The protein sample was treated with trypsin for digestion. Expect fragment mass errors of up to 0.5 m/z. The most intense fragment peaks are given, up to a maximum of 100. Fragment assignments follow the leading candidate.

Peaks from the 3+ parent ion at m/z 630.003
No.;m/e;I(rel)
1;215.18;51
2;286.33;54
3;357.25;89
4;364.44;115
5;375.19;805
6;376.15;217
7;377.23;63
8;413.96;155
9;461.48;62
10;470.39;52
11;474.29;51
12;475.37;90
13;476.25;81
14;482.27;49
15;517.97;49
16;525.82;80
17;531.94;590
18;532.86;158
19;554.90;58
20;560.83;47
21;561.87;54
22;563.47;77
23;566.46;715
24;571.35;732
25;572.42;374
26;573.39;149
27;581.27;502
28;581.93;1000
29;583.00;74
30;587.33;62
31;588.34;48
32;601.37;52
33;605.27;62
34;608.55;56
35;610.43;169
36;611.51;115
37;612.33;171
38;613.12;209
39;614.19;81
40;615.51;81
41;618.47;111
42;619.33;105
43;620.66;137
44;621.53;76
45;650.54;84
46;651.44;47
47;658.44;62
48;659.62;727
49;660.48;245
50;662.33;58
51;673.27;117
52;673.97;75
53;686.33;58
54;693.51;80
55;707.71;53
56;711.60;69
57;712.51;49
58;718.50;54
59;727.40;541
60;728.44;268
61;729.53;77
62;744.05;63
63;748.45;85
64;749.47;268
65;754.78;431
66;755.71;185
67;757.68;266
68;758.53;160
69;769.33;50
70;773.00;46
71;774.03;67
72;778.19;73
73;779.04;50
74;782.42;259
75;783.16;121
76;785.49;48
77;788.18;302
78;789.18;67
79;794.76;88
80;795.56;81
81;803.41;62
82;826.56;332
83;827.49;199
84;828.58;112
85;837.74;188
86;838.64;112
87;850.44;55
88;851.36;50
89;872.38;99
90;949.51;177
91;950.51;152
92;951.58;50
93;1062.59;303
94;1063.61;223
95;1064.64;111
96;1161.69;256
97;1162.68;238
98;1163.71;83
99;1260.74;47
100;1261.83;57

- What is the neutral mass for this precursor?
  1886.987 Da, where the mass equals 3 times (m/z − 1.00728).

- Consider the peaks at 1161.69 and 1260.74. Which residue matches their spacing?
  The step is 99.05; valine (V) has residue mass 99.07 and matches it.

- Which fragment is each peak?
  [(375.19, "y3 +PMK"), (474.29, "y4 +V"), (571.35, "y5 +P"), (286.33, "y5++"), (727.40, "y7 +VG"), (364.44, "y7++"), (826.56, "y8 +V"), (413.96, "y8++"), (470.39, "y9++ +I"), (658.44, "y12++ +DNF"), (837.74, "y15++ +FNP"), (215.18, "b2 +TI"), (949.51, "b8"), (475.37, "b8++"), (1062.59, "b9 +I"), (531.94, "b9++"), (1161.69, "b10 +V"), (581.27, "b10++"), (1260.74, "b11 +V"), (659.62, "b12++ +G"), (757.68, "b14++ +PV"), (357.25, "y3-H2O"), (610.43, "y6-H2O"), (650.54, "b12-H2O++"), (748.45, "b14-H2O++"), (376.15, "y3 iso1"), (728.44, "y7 iso1"), (827.49, "y8 iso1"), (1063.61, "b9 iso1"), (1162.68, "b10 iso1")]

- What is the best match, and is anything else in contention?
  TIFNPDNFIVVGPVPMK
Conf.: almost certain, 99%
Close rivals: none in contention

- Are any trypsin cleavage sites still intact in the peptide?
  None present.

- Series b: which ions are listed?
  b2, b8, b9, b10, b11, b12 and b14.